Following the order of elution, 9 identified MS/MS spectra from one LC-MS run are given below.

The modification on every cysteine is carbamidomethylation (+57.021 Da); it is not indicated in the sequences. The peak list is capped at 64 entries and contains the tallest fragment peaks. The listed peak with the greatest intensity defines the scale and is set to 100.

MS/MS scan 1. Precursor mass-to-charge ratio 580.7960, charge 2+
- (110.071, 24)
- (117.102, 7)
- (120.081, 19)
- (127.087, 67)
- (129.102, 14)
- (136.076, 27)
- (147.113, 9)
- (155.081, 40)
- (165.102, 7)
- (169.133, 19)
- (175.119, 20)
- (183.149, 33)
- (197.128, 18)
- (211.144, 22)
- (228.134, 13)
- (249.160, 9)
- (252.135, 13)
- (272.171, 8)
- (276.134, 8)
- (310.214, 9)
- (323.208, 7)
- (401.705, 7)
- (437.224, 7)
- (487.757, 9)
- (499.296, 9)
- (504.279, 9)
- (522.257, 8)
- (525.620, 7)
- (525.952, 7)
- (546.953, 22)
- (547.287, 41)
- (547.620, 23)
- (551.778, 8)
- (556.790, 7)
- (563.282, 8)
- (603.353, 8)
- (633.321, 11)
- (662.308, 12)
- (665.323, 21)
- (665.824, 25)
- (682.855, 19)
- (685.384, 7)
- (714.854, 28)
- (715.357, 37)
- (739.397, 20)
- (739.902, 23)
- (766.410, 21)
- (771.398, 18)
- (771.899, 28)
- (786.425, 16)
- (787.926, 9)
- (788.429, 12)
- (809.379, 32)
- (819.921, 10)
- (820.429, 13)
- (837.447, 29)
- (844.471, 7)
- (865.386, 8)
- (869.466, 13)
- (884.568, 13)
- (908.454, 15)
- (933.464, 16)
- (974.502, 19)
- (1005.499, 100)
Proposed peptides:
1. VQM[+15.9949]TWVQPR (0.90)
Share of listed intensity explained: 11%
Marked peaks: [(175.119, "y1"), (933.464, "y7"), (786.425, "y6"), (869.466, "y7-CH4SO"), (228.134, "b2"), (662.308, "b5"), (499.296, "y4"), (522.257, "y8-H2O++"), (272.171, "y2"), (685.384, "y5")]
Apparently also in the isolation window: VPLVAM[+15.9949]HHAYVVTER/3 at m/z 579.98, with b2 197.128, b3 310.214, y4 504.279, y6 766.410, y7 837.447, y8 974.502

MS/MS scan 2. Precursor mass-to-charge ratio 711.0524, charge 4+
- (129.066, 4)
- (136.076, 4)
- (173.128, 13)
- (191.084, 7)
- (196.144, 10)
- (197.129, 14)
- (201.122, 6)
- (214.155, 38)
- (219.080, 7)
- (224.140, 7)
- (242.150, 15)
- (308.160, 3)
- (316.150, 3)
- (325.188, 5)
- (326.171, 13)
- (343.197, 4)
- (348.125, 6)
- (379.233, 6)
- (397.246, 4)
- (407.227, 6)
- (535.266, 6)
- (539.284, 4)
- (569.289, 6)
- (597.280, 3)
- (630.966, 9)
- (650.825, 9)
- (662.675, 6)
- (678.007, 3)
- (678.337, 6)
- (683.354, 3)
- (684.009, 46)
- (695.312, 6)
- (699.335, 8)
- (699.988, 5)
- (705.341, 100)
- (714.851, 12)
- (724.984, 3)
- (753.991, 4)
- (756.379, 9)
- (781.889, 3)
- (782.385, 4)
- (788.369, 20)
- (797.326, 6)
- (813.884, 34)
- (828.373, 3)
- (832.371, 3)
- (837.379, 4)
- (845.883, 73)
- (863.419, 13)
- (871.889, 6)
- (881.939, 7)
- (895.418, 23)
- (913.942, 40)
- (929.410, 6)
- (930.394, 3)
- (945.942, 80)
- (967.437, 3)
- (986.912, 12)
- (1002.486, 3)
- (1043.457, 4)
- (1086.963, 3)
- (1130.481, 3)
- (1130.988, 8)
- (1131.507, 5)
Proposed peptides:
1. M[+15.9949]AEYASSLDDSEEHEVHEAYLRED (0.90)
Share of listed intensity explained: 14%
Marked peaks: [(895.418, "y7"), (986.912, "y16++"), (699.335, "y11++"), (1130.988, "y19++ 13C"), (191.084, "a2"), (219.080, "b2"), (929.410, "y15++"), (348.125, "b3"), (871.889, "y14++"), (136.076, "imm(Y)"), (753.991, "y19+++"), (1043.457, "y17++"), (724.984, "y18+++"), (828.373, "y13++"), (1086.963, "y18++"), (1130.481, "y19++")]

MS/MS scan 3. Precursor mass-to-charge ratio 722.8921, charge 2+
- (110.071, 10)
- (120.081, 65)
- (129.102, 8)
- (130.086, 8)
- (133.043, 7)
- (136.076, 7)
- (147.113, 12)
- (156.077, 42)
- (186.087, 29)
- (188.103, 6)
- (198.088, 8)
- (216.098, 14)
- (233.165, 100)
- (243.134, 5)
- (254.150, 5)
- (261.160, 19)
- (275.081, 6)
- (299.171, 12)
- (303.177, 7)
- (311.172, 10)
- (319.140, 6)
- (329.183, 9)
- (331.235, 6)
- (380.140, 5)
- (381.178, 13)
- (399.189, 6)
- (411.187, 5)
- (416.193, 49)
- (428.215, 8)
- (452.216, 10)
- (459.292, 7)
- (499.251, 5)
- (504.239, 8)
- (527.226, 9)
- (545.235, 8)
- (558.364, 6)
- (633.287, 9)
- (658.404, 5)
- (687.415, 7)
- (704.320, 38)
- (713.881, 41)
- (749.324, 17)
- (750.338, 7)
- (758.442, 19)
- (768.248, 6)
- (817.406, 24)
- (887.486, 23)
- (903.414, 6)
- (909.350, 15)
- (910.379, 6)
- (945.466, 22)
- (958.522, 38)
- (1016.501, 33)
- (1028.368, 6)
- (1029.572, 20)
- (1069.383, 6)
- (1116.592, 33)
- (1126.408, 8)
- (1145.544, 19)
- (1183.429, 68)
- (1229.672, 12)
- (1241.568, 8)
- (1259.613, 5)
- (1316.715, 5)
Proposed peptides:
1. QSLSAAEAEVQALK (0.90)
Share of listed intensity explained: 30%
Marked peaks: [(713.881, "prec-H2O++"), (958.522, "y9"), (1116.592, "y11"), (887.486, "y8"), (1029.572, "y10"), (758.442, "y7"), (216.098, "b2"), (1229.672, "y12"), (299.171, "internal VQA"), (147.113, "y1"), (311.172, "b3-H2O"), (329.183, "b3"), (198.088, "b2-H2O"), (129.102, "y1-H2O"), (428.215, "internal AEVQ"), (130.086, "y1-NH3"), (459.292, "y4"), (188.103, "a2"), (399.189, "b4-NH3"), (331.235, "y3"), (558.364, "y5"), (1316.715, "y13")]

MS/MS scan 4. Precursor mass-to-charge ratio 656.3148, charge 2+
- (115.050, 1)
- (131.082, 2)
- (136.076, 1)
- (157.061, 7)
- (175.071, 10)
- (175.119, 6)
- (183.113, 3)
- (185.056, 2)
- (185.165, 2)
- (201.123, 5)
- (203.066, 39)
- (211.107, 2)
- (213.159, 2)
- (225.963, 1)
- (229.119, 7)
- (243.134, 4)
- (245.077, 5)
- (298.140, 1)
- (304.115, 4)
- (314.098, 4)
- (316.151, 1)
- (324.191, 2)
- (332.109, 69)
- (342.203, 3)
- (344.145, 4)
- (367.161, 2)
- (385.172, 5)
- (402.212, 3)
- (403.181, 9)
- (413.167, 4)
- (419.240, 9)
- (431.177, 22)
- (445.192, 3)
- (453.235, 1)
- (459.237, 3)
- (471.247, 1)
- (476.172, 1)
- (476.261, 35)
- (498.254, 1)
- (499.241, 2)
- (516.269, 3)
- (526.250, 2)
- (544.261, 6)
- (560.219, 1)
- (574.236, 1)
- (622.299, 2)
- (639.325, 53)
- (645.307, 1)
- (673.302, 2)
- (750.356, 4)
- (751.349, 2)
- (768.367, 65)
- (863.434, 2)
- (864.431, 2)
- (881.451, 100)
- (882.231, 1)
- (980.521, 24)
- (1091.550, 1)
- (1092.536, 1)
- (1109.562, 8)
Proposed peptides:
1. SDEVLEYGPFR (0.99)
Share of listed intensity explained: 93%
Marked peaks: [(881.451, "y7"), (332.109, "b3"), (768.367, "y6"), (639.325, "y5"), (203.066, "b2"), (476.261, "y4"), (980.521, "y8"), (431.177, "b4"), (175.071, "a2"), (419.240, "y3"), (403.181, "a4"), (1109.562, "y9"), (229.119, "internal EV"), (544.261, "b5"), (175.119, "y1"), (201.123, "internal EV-CO"), (245.077, "internal DE"), (243.134, "internal LE"), (344.145, "internal DEV"), (413.167, "b4-H2O"), (314.098, "b3-H2O"), (304.115, "a3"), (750.356, "y6-H2O"), (459.237, "y4-NH3"), (402.212, "y3-NH3"), (516.269, "a5"), (342.203, "internal EVL"), (673.302, "b6"), (324.191, "internal EVL-H2O"), (526.250, "b5-H2O"), (864.431, "y7-NH3"), (863.434, "y7-H2O"), (622.299, "y5-NH3"), (213.159, "internal VL"), (185.056, "b2-H2O"), (185.165, "internal VL-CO"), (211.107, "internal EV-H2O"), (645.307, "a6"), (471.247, "internal EVLE"), (136.076, "imm(Y)"), (1091.550, "y9-H2O"), (1092.536, "y9-NH3")]

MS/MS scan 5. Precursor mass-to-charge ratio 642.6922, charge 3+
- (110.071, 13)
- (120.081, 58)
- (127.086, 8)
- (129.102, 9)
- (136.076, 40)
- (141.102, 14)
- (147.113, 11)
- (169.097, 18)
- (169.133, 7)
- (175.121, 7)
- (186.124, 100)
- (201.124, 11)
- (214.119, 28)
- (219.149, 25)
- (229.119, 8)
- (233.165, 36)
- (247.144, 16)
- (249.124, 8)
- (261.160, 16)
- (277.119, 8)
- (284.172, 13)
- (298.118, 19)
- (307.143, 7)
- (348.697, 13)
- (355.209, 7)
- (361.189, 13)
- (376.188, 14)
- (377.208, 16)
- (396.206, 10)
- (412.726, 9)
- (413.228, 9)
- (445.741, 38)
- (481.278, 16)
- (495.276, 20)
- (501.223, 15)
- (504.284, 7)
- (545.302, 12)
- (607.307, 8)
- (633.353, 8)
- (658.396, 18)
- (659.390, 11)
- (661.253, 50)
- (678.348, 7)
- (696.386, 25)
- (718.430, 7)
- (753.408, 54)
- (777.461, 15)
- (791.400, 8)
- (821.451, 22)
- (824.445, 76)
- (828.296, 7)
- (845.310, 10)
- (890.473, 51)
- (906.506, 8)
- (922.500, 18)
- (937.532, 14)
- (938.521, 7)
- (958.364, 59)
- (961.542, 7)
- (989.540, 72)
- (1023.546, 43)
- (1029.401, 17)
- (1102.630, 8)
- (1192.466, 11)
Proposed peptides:
1. VPSIHAIGDVIAGPMLAHK (0.99)
Share of listed intensity explained: 36%
Marked peaks: [(824.445, "y8"), (989.540, "b10"), (753.408, "y7"), (890.473, "b9"), (445.741, "b9++"), (696.386, "y6"), (495.276, "b10++"), (377.208, "y7++"), (937.532, "y9"), (348.697, "y6++"), (284.172, "y2"), (110.071, "imm(H)"), (147.113, "y1"), (413.228, "y8++ 13C"), (412.726, "y8++"), (129.102, "y1-H2O"), (1102.630, "b11"), (355.209, "y3"), (961.542, "a10"), (169.133, "a2"), (718.430, "b7")]
Apparently also in the isolation window: LFTTYLELQR/2 at m/z 642.35, with b2 261.160, y4 545.302, y6 821.451, y7 922.500, y8 1023.546

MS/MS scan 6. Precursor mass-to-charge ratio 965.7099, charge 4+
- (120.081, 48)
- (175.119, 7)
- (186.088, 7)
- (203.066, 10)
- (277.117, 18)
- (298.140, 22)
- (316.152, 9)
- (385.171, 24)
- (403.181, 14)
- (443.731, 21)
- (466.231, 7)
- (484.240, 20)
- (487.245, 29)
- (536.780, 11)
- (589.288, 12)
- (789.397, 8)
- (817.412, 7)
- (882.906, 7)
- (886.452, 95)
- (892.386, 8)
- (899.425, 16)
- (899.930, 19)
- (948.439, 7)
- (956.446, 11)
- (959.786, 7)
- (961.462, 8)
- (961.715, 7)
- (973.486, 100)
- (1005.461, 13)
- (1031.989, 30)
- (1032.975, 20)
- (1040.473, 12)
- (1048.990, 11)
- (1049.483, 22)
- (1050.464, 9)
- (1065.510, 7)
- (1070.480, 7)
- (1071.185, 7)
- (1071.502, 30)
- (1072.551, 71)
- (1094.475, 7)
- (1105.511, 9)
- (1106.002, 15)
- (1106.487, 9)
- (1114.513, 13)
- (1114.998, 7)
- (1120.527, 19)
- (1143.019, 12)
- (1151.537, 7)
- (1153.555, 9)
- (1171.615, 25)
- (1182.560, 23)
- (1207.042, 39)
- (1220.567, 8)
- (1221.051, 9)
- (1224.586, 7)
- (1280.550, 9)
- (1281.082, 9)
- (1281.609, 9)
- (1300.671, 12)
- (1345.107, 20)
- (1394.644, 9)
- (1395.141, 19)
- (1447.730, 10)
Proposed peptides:
1. DSISVFPHISHTVTM[+15.9949]EPDSMGQFEVVSPTVNHYR (0.99)
Share of listed intensity explained: 76%
Marked peaks: [(973.486, "y8"), (886.452, "y7"), (1072.551, "y9"), (120.081, "imm(F)"), (1207.042, "b22++"), (1031.989, "y18++"), (487.245, "y8++"), (1171.615, "y10"), (385.171, "b4-H2O"), (298.140, "b3-H2O"), (1049.483, "b19++ 13C"), (443.731, "y7++"), (484.240, "b5-H2O"), (1345.107, "b24++"), (899.930, "b16++ 13C"), (1395.141, "b25++ 13C"), (277.117, "internal FE"), (899.425, "b16++"), (403.181, "b4"), (1114.513, "b20++"), (1005.461, "b18++"), (1300.671, "y11"), (1143.019, "b21++"), (589.288, "y4"), (536.780, "y9++"), (956.446, "y8-NH3"), (1048.990, "b19++"), (203.066, "b2"), (1447.730, "y12"), (316.152, "b3"), (1394.644, "b25++"), (1105.511, "b20-H2O++"), (789.397, "y6"), (1220.567, "y21++"), (961.462, "prec-NH3++++"), (1071.185, "y28+++"), (961.715, "prec-NH3++++ 13C"), (186.088, "internal GQ"), (175.119, "y1")]

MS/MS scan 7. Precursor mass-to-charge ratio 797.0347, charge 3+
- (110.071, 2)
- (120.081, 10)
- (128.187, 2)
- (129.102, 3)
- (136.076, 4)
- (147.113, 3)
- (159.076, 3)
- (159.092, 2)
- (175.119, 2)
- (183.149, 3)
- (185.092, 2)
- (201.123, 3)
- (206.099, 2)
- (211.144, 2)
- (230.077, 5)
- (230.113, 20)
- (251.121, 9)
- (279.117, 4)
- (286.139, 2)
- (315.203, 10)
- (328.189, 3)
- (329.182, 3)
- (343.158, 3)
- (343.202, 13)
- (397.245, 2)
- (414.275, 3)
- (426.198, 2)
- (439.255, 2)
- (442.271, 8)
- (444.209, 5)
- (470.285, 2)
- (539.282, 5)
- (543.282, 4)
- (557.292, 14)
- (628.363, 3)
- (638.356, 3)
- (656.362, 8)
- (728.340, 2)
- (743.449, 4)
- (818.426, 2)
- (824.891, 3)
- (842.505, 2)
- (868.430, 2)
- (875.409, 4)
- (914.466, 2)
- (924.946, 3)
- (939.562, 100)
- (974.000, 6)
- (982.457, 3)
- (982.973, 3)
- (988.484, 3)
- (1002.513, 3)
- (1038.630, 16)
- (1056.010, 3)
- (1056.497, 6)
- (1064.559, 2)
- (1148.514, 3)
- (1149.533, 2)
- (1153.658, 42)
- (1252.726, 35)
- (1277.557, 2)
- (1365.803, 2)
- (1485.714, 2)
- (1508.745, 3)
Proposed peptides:
1. MFFDSLYDEDVIKEEAFYK (0.90)
Share of listed intensity explained: 11%
Marked peaks: [(120.081, "imm(F)"), (251.121, "a2"), (279.117, "b2"), (136.076, "imm(Y)"), (1056.010, "y17++"), (982.457, "y16++"), (824.891, "y13++"), (924.946, "y15++"), (147.113, "y1"), (129.102, "y1-H2O"), (1485.714, "y12"), (914.466, "y7")]
Apparently also in the isolation window: TGAIVDVPVGVELLGR/2 at m/z 797.96, with b2 159.076, y1 175.119, b3 230.113, b6 557.292, b7 656.362, y8 842.505, y9 939.562, y10 1038.630, y11 1153.658, y12 1252.726, y13 1365.803

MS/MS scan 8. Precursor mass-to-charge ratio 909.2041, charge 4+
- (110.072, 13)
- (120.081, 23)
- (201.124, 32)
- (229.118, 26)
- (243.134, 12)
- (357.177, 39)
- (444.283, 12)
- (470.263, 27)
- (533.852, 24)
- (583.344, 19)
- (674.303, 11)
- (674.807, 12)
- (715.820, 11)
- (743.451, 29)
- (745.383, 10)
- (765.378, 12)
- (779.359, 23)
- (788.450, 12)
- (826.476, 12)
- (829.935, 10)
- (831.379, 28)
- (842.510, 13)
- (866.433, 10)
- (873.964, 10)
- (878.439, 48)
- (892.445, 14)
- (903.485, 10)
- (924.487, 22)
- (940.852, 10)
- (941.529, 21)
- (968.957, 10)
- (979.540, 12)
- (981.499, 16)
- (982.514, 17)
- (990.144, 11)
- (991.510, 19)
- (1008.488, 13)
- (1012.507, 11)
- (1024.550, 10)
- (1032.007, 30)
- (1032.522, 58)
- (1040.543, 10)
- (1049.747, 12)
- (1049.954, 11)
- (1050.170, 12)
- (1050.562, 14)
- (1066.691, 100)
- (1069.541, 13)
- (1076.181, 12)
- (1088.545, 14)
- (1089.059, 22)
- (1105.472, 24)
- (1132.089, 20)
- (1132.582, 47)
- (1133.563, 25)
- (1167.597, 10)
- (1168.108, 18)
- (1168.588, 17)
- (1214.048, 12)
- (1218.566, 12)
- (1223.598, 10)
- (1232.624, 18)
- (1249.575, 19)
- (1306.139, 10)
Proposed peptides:
1. DLQLLQAELM[+15.9949]EASLTDTSGLSFFEHFHISPIK (0.90)
Share of listed intensity explained: 31%
Marked peaks: [(1132.582, "y20++ 13C"), (357.177, "b3"), (201.124, "a2"), (1032.007, "y18++"), (470.263, "b4"), (229.118, "b2"), (120.081, "imm(F)"), (1132.089, "y20++"), (583.344, "b5"), (1168.108, "y21++ 13C"), (981.499, "y17++"), (1088.545, "y19++"), (110.072, "imm(H)"), (444.283, "y4"), (1024.550, "b9"), (1223.598, "y22-NH3++"), (1167.597, "y21++"), (829.935, "y14++")]

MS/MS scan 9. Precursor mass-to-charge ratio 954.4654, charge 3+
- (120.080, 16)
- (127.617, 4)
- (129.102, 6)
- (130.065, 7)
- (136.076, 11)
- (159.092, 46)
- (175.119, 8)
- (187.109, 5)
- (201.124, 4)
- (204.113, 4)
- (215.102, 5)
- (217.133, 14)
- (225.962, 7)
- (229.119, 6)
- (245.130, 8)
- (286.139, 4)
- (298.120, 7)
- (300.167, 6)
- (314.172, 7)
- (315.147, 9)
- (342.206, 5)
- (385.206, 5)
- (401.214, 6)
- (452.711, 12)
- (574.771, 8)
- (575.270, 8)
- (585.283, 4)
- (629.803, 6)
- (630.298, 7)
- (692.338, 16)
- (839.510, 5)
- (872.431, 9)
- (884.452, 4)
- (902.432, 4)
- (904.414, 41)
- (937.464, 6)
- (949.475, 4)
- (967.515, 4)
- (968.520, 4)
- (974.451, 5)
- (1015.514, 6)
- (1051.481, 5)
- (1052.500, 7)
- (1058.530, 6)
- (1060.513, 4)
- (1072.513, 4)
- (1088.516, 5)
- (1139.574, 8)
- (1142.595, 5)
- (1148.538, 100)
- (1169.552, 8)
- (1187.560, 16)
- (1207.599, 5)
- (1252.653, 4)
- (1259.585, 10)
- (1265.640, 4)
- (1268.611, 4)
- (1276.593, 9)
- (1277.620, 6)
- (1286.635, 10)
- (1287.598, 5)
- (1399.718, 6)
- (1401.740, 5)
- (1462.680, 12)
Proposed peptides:
1. VDVATGSELWEVLWQPFPDGSFPER (0.99)
Share of listed intensity explained: 73%
Marked peaks: [(1148.538, "y10"), (159.092, "imm(W)"), (904.414, "y8"), (692.338, "y6"), (1187.560, "b11"), (120.080, "imm(F)"), (217.133, "internal PF-CO"), (1462.680, "y12"), (452.711, "y8++"), (1286.635, "b12"), (1259.585, "y11-NH3"), (1276.593, "y11"), (315.147, "internal WQ"), (872.431, "b9"), (575.270, "y10++ 13C"), (245.130, "internal PF"), (175.119, "y1"), (574.771, "y10++"), (1169.552, "b11-H2O"), (630.298, "b7"), (314.172, "b3"), (401.214, "y3"), (1399.718, "b13"), (229.119, "internal EV"), (629.803, "y11-H2O++"), (1058.530, "b10"), (385.206, "b4"), (215.102, "b2"), (1051.481, "y9"), (187.109, "a2"), (286.139, "internal DVA"), (902.432, "y15++"), (1268.611, "b12-H2O"), (201.124, "internal EV-CO")]

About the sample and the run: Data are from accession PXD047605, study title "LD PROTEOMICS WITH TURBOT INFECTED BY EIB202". The sample under study is from Scophthalmus maximus. Turbot were injected intraperitoneally with PBS, live Edwardsiella piscicida EIB202, or inactivated EIB202 to test how immune stimulation changes the liver lipid droplet proteome. Liver lipid droplets were isolated 48 hours after injection and analysed by label-free quantitative proteomics. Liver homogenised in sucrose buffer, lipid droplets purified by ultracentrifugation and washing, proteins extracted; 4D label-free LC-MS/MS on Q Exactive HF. Experimental condition: material: liver lipid droplets; time: 48 hours post-injection; treatment: PBS injection (control). The enzyme used for digestion was trypsin. Which instrument and fragmentation? Q Exactive HF and HCD.